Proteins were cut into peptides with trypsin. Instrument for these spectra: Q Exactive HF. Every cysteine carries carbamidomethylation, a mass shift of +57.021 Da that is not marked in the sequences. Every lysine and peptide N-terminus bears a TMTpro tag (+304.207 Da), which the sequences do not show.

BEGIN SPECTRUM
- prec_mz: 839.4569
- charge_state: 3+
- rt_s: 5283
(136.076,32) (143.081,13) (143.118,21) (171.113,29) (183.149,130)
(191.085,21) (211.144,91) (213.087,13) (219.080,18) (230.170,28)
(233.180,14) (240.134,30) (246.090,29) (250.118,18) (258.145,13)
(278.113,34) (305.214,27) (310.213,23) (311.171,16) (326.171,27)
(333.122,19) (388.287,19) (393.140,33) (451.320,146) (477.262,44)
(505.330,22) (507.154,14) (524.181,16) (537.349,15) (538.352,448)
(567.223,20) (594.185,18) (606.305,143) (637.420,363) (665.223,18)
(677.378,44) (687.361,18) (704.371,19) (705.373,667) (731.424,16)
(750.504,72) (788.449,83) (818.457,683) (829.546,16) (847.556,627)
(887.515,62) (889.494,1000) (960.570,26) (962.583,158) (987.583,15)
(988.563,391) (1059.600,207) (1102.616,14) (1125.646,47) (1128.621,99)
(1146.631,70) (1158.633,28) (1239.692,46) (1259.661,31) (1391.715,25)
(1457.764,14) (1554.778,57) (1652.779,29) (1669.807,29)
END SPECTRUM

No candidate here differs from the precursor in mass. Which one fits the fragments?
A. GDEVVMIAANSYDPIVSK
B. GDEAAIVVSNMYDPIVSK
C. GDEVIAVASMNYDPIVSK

GDEVIAVASMNYDPIVSK, choice C.

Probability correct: 0.99
Assignments:
- b6, 889.49
- b5, 818.46
- b4, 705.37
- y5, 847.56
- y2, 538.35
- b7, 988.56
- y3, 637.42
- b8, 1059.60
- y6, 962.58
- y1, 451.32
- b3, 606.31
- internal-PI-CO, 183.15
- b9-H2O, 1128.62
- internal-PI, 211.14
- y4, 750.50
- b9, 1146.63
- b12, 1554.78
- y7, 1125.65
- y8, 1239.69
- b2, 477.26
- a4, 677.38
- internal-NY, 278.11
- internal-NYD, 393.14
- imm(Y), 136.08
- b10-H2O, 1259.66
- internal-VAS-H2O, 240.13
- b13, 1669.81
- internal-MN, 246.09
- internal-AV, 171.11
- b13-NH3, 1652.78
- internal-DPI, 326.17
- whole tag, 305.21
- a7, 960.57
- b11, 1391.72
- internal-PIV, 310.21
- internal-AV-CO, 143.12
- internal-SM-CO, 191.09
- internal-SMN, 333.12
- internal-SM, 219.08
- b4-H2O, 687.36
- internal-NY-CO, 250.12
- internal-MNYD, 524.18
- y5-H2O, 829.55
- y10, 1457.76
- internal-VAS, 258.15
- internal-DP, 213.09